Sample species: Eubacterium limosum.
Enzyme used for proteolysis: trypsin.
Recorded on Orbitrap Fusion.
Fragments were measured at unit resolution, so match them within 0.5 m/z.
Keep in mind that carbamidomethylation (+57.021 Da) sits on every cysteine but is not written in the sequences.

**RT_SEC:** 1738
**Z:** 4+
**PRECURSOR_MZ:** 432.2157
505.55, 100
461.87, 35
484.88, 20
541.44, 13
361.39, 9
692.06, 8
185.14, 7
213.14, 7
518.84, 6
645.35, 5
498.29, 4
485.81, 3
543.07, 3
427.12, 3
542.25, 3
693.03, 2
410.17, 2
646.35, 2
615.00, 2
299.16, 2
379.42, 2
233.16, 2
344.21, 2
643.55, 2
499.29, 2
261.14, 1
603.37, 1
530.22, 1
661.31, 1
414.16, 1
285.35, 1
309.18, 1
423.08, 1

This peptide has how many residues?
The peptide has 14 residues.

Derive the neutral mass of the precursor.
Applying (m/z − 1.00728) × 4 yields 1724.834 Da.

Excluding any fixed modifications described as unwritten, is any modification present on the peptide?
Negative.

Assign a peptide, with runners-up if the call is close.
{"VLMPGFIDMHCHLR": 0.99}

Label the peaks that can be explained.
185.14 (a2) | 213.14 (b2) | 361.39 (y8+++) | 461.87 (y11+++) | 484.88 (y7++) | 498.29 (b5) | 499.29 (b5 isotope) | 505.55 (y12+++) | 541.44 (y8++) | 543.07 (y13+++) | 615.00 (y9++) | 645.35 (b6) | 646.35 (b6 isotope) | 692.06 (y11++)

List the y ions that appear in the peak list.
y7, y8, y9, y11, y12 and y13.

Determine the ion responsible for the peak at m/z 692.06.
Identity of m/z 692.06: y11++ - the last 11 residues (PGFIDMHCHLR), charge 2+.

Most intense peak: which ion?
m/z 505.55 = y12+++; the last 12 residues (MPGFIDMHCHLR), charge 3+.